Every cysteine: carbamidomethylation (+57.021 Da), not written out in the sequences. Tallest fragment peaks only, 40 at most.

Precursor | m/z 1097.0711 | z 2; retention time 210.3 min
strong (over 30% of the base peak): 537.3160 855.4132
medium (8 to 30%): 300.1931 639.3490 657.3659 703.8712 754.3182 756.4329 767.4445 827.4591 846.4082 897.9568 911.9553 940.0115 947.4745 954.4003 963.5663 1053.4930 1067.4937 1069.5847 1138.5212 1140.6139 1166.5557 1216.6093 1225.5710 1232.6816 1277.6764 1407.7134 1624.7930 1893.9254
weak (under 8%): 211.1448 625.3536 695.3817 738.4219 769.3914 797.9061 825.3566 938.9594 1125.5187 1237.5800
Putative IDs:
* KLDGATAVALEAHEMGDLAPLA (99%)
Chemical formula: C95H157N25O32S; Calculated monoisotopic mass: 2192.1147 Da; Error: +5.9 ppm; Bonds covered: 12 of 21; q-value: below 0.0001; Protein's organism: Toxoplasma gondii; Precursor neutral mass: 2192.128 Da; Stretches of unproven order: K1-A7, L10-E11, P20-A22
Labelled peaks:
855.41  b17^2
1893.93  b19
1140.61  b12
703.87  b14^2
911.96  b18^2
1053.49  y10
846.41  b17-H2O^2
1069.58  b11
639.35  b13^2
947.47  b19^2
756.43  b8
300.19  y3
657.37  b7
1277.68  b13
827.46  b9
797.91  b16^2
211.14  internal PL
769.39  b15^2
738.42  b8-H2O
938.96  b19-NH3^2
Looks chimeric with: KPAAGLSAAPVPTAPAAGAPLM[+15.9949]DFGNDFVPPAPR (3+, m/z 1096.57): y5 537.32, b9 767.44, b11 963.57, y11 1216.61

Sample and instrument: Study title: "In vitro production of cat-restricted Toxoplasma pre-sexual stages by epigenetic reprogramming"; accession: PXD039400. The study covers Homo sapiens and Toxoplasma gondii RH. The sample: strain: RH AP2XII-1 mAID / AP2XI-2 mAID; material: infected human foreskin fibroblast cells; genotype: AP2XII-1 and AP2XI-2 conditional double knockdown (auxin-inducible degron); treatment: indole-3-acetic acid (AP2 depletion); time: 48 h; medium: DMEM with 10% fetal bovine serum. Protease for the digest: trypsin. Which instrument? Q Exactive HF.